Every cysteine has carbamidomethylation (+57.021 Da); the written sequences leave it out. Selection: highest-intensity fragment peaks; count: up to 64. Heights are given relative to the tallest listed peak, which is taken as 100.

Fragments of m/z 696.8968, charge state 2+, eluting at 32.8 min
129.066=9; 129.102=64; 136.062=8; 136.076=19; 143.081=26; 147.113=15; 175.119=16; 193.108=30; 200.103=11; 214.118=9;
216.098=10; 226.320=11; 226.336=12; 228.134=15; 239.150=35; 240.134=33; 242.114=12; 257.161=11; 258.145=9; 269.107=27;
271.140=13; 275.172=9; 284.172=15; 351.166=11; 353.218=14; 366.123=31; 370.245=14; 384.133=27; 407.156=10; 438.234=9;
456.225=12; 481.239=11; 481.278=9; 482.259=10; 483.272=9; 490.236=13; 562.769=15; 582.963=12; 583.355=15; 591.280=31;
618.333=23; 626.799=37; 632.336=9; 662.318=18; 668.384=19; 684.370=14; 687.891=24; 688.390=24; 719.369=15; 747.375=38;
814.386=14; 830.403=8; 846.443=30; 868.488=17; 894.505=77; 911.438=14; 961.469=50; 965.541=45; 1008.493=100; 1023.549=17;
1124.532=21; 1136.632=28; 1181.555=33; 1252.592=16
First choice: QKLEPLGTELHK, 0.99
Calculated mass: 1391.7773 Da
Error: +1.3 ppm
Backbone bonds with an ion: 6 of 11
Source protein: Apolipoprotein A-I (Apoa1, P04639)
Taxon: Rattus norvegicus
Observed mass: 1391.779 Da
Peak assignments:
129.102,y1-H2O
147.113,y1
239.150,b2-H2O
240.134,b2-NH3
257.161,b2
284.172,y2
353.218,b3-NH3
370.245,b3
481.239,internal-TELH
481.278,b4-H2O
482.259,b4-NH3
684.370,y6
687.891,parent-H2O^2
688.390,parent-NH3^2
894.505,y8
1023.549,y9
1136.632,y10
Apparently also in the isolation window: HMDPPPAPMQDR [z=2] - y1 175.119, b2 269.107, b3 384.133, y7 814.386, y8 911.438, y9 1008.493

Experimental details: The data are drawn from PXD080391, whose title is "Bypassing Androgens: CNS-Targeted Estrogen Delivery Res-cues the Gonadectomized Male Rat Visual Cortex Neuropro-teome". Organism of origin: Rattus norvegicus. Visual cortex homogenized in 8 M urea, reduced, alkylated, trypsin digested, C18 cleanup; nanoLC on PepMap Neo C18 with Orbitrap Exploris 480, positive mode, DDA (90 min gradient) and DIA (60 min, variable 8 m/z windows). Sample conditions: strain: Brown Norway; material: visual cortex. Digestion of the proteins employed trypsin. Source instrument: Orbitrap Exploris 480.